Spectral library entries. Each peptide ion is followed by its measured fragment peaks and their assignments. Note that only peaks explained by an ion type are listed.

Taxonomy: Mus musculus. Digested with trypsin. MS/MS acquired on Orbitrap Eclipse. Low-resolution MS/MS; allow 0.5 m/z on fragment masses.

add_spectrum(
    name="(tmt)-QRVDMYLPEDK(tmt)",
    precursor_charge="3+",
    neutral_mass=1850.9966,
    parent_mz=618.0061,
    x=[257.66, 359.24, 364.91, 376.32, 377.23, 430.12, 491.33, 492.32, 511.77, 563.27, 568.70, 602.37, 620.32, 681.30, 717.46, 718.49, 728.36, 729.25, 748.13, 859.37, 1022.48, 1023.59, 1107.59, 1124.67, 1135.56, 1136.65],
    relInt=[5, 23, 100, 25, 9, 15, 19, 6, 19, 3, 31, 5, 18, 2, 68, 16, 11, 4, 4, 7, 13, 9, 12, 3, 7, 6],
    label=["b2^2", "y1-NH3 or y4^2", "b4^2", "y1", "y1 13C", "b5^2", "y2", "y2 13C", "b6^2", "y7^2", "b7^2", "y3-H2O", "y3", "b9^2", "y4", "y4 13C", "b4", "b4 13C", "y10^2", "b5", "b6", "b6 13C", "y7-NH3 or a7", "y7", "b7", "b7 13C"]
)
Match probability: 99%